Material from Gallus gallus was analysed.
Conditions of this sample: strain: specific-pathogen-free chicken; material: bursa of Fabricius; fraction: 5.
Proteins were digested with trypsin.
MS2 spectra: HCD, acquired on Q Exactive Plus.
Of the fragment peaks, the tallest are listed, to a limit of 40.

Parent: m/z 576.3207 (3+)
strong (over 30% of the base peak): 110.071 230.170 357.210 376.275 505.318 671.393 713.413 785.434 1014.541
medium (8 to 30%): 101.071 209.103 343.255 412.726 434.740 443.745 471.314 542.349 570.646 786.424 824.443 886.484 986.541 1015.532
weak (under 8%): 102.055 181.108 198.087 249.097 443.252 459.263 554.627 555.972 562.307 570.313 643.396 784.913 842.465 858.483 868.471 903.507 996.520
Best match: [TMT6plex]-LQAENTQHAEK[TMT6plex]
Match probability: 0.99
Molecular formula: C68[13C]8H125N19[15N]2O24
Matched intensity: 83%
Bond coverage: 9 of 10
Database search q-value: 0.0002
Source protein: Deoxynucleotidyltransferase terminal interacting protein 2 (DNTTIP2, A0A8V0ZY18)
Protein positions: 236-246
Fragment matches:
immonium Q 101.071
immonium E 102.055
immonium H 110.071
int HA-CO 181.108
int HA 209.103
whole tag 230.170
b1+ 343.255
y4++ 357.210
y1+ 376.275
y5-NH3++ 412.726
b2+ 471.314
y2+ 505.318
b3+ 542.349
parent-H2O+++ 570.313
parent-NH3+++ 570.646
a4+ 643.396
b4+ 671.393
y4+ 713.413
b5+ 785.434
y5-NH3+ 824.443
a6+ 858.483
b6-H2O+ 868.471
b6+ 886.484
a7+ 986.541
b7+ 1014.541